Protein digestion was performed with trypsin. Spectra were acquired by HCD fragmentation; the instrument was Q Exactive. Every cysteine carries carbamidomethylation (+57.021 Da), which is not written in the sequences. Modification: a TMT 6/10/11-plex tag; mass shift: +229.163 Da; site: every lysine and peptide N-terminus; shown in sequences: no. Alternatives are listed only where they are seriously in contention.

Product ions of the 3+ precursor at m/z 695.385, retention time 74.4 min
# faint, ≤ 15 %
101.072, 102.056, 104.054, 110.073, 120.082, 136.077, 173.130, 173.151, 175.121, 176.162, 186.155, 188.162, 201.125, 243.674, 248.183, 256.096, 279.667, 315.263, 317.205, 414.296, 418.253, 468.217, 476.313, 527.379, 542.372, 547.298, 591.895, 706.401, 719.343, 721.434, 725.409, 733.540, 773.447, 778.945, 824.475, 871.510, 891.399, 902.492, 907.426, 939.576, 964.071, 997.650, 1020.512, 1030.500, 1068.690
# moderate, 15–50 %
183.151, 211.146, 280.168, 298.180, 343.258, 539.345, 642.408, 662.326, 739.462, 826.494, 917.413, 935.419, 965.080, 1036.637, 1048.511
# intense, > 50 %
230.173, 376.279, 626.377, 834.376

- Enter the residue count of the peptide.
  15 residues long.

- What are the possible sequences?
  STEDGDTLPLSLSYK, probability 0.99

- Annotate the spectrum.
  [(376.279, "y1"), (539.345, "y2"), (626.377, "y3"), (739.462, "y4"), (826.494, "y5"), (939.576, "y6"), (1036.637, "y7"), (317.205, "b1"), (418.253, "b2"), (547.298, "b3"), (662.326, "b4"), (719.343, "b5"), (834.376, "b6"), (935.419, "b7"), (1048.511, "b8"), (917.413, "b7-H2O"), (1030.500, "b8-H2O"), (907.426, "a7"), (1020.512, "a8"), (173.130, "int(LS-CO)"), (183.151, "int(LP-CO)"), (201.125, "int(LS)"), (211.146, "int(LP)"), (280.168, "int(PLS-H2O)"), (298.180, "int(PLS)"), (102.056, "imm E"), (136.077, "imm Y"), (230.173, "intact tag")]
Probable co-eluting peptide: LALDMEIATYKK (3+, m/z 695.09): b2 414.296, b3 527.379, b4 642.408, y2 733.540, b5 773.447, b6 902.492, y4 997.650, y5 1068.690